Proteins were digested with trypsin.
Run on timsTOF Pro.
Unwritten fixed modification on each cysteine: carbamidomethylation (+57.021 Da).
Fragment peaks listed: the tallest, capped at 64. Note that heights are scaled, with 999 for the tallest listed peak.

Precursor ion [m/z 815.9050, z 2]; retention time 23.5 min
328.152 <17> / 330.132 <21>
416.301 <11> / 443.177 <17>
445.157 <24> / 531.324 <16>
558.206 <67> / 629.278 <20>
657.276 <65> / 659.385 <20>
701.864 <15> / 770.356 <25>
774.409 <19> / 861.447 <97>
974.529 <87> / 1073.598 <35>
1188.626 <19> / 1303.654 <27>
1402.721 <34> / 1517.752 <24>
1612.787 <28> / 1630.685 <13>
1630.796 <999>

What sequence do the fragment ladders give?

A neutral mass of 1629.795 Da follows from the precursor at m/z 815.9050 with charge 2+.

y ions, from the C-terminus, starting at water plus a proton (19.018):
y(n) 416.301: +397.283 = a stretch that the mass alone does not identify
y(n) 531.324: +115.023 = D
y(n) 659.385: +128.061 = Q
y(n) 774.409: +115.024 = D
y(n) 861.447: +87.038 = S
y(n) 974.529: +113.082 = L/I
y(n) 1073.598: +99.069 = V
y(n) 1188.626: +115.028 = D
y(n) 1303.654: +115.028 = D
y(n) 1402.721: +99.067 = V
y(n) 1517.752: +115.031 = D
Subtract the last y ion from the whole peptide (MH+): 113.05 = A with the terminal +42.01

b series | from N-terminus | start H+ (1.007):
b(n) 328.152: +327.145 = a stretch that the mass alone does not identify
b(n) 443.177: +115.025 = D
b(n) 558.206: +115.029 = D
b(n) 657.276: +99.070 = V
b(n) 770.356: +113.080 = L/I

Combined: [Acetyl]-ADVDDVLSDQD[397.283 Da]. These steps give only the mass of each gap. I and L are not distinguished.

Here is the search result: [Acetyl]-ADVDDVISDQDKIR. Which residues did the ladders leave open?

The gap of 397.283 is KIR, calculated 397.280.
Calculated mass 1629.785 Da; observed 1629.795 Da.

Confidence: confident
Annotated peaks: 328.152 [b3] | 330.132 [internal DVD] | 416.301 [y3] | 443.177 [b4] | 445.157 [internal DVDD] | 531.324 [y4] | 558.206 [b5] | 629.278 [a6] | 657.276 [b6] | 659.385 [y5] | 701.864 [y12++] | 770.356 [b7] | 774.409 [y6] | 861.447 [y7] | 974.529 [y8] | 1073.598 [y9] | 1188.626 [y10] | 1303.654 [y11] | 1402.721 [y12] | 1517.752 [y13] | 1630.796 [precursor]